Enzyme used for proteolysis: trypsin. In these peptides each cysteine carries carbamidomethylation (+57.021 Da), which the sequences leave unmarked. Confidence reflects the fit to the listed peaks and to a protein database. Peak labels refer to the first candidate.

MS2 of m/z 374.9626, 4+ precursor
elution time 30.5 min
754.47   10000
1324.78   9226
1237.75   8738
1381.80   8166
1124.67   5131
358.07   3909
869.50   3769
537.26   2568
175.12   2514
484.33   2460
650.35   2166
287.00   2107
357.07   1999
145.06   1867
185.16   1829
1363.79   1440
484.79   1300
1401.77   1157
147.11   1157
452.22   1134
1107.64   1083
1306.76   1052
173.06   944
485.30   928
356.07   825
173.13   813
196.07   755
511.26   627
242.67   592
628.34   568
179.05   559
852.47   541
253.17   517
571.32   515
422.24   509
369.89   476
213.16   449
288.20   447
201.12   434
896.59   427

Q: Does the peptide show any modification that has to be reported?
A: Yes, the following: deamidation on N7.

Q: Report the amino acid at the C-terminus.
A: Arginine [R].

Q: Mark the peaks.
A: y1 175.12, y2 288.20, y4 484.33, y4 2+ 242.67, y7 754.47, y8 869.50, y9 2+ 484.79, y10 1124.67, y11 1237.75, y12 1324.78, y13 1381.80, b2 173.06, b6 628.34, y8-NH3 852.47, y10-NH3 1107.64, y12-H2O 1306.76, y13-H2O 1363.79, b5-H2O 511.26, a2 145.06, int(SL-CO) 173.13, int(VL-CO) 185.16, int(SL) 201.12, int(VL) 213.16

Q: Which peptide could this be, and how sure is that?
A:
  DGSLRVN(+0.98)GGRPVLR, probability 0.99

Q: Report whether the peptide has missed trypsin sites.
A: Yes: after R5 (1 in all).